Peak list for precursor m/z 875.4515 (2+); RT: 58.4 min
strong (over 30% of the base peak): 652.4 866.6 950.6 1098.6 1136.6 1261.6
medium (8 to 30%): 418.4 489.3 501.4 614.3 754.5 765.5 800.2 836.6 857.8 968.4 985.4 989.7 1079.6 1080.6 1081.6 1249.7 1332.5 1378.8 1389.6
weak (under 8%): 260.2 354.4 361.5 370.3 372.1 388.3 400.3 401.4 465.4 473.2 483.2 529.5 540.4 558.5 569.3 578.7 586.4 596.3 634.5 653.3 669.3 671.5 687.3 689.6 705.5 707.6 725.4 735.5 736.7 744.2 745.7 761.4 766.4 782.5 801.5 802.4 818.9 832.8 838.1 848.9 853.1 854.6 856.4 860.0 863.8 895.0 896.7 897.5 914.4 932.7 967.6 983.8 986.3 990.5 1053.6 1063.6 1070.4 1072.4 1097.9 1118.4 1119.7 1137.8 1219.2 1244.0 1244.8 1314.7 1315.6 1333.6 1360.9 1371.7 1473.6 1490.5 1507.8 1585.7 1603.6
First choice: IEEELGENAIYAGTLK [0.99]
PTMs: none
Molecular formula: C77H124N18O28
Calculated monoisotopic mass: 1748.8832 Da
Error: +3.0 ppm
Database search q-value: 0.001
Measured neutral mass: 1748.888 Da
Order not shown by the fragments: L15-K16
Peaks accounted for:
260.2: y2
418.4: y4
489.3: y5
652.4: y6
765.5: y7
836.6: y8
950.6: y9
1079.6: y10
540.4: y10^2
1136.6: y11
1249.7: y12
1378.8: y13
1507.8: y14
754.5: y14^2
818.9: y15^2
372.1: b3
501.4: b4
614.3: b5
671.5: b6
800.2: b7
914.4: b8
985.4: b9
1098.6: b10
1261.6: b11
1389.6: b13
400.3: y4-H2O
932.7: y9-H2O
1119.7: y11-NH3
483.2: b4-H2O
596.3: b5-H2O
782.5: b7-H2O
967.6: b9-H2O
968.4: b9-NH3
1081.6: b10-NH3
1314.7: b12-H2O
1315.6: b12-NH3
1371.7: b13-H2O
586.4: a5
866.6: parent-H2O^2
766.4: y7 isotope
986.3: b9 isotope

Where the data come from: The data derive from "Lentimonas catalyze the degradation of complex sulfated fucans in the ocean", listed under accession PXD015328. The study examines how the marine verrucomicrobium Lentimonas sp. CC4 degrades complex sulfated fucans from brown algae using a large plasmid carrying many glycoside hydrolases and sulfatases. Proteomes were compared across cultures grown in minimal medium on different carbon sources (iota-carrageenan, galactose, fucose, and sulfated fucans from two algae), in triplicate. Recorded for this sample: organism: Lentimonas sp; material: cells; extract: soluble proteins, in-gel tryptic digest. The digesting enzyme was trypsin. Note that the data were acquired on LTQ Orbitrap with CID fragmentation. Fragment tolerance: 0.5 m/z.